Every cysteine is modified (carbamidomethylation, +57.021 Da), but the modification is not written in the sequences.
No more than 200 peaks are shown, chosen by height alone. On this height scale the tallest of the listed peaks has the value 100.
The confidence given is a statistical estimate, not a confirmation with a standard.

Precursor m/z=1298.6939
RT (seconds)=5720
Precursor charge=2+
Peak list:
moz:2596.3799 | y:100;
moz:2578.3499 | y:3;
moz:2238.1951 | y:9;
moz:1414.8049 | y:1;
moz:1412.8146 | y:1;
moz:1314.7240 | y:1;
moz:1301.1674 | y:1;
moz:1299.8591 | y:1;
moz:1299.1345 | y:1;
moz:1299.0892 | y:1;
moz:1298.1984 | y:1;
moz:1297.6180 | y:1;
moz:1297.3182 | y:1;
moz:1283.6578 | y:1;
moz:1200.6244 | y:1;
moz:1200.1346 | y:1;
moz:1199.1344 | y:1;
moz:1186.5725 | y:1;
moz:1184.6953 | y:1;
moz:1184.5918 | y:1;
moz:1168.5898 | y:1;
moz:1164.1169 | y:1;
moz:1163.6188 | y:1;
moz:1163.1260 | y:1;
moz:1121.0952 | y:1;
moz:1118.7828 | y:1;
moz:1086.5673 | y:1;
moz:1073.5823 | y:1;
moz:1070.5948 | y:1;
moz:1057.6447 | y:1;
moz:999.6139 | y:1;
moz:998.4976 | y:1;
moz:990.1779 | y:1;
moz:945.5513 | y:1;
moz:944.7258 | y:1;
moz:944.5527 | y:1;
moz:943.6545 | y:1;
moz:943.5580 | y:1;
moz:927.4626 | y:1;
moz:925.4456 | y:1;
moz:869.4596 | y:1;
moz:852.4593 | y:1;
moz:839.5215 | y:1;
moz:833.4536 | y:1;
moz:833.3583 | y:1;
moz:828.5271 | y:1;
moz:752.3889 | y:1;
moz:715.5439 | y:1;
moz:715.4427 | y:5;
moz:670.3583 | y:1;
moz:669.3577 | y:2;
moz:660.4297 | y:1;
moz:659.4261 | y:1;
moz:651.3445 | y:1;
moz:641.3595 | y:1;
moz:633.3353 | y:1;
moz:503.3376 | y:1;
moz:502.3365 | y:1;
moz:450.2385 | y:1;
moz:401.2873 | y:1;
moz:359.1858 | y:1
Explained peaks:
2596.3799: precursor
2238.1951: y21
715.4427: y7
669.3577: b7
828.5271: y8
852.4593: b9-NH3
1184.5918: b12
943.5580: y9
1184.6953: y11
1283.6578: b13
359.1858: b4
752.3889: b8-H2O
401.2873: y3
502.3365: y4
1412.8146: y13
869.4596: b9
641.3595: a7
670.3583: b7 M+1
1163.6188: y22(2+) M+1
1163.1260: y22(2+)
651.3445: b7-H2O
Peptide call: TVASPNVTVEDAVEQIDIGGVTLLR (90%)
Mods: none | Chemical formula: C112H190N30O40 | Theoretical neutral mass: 2595.3756 Da | Error: -0.9 ppm | Matched intensity: 83% | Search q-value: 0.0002

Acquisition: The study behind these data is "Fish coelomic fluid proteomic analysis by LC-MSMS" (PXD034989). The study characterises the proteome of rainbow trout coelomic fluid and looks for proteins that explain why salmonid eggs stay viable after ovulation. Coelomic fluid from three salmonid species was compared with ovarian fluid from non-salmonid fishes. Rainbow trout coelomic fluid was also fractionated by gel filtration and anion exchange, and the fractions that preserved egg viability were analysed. The digesting enzyme was trypsin. Which instrument? timsTOF Pro.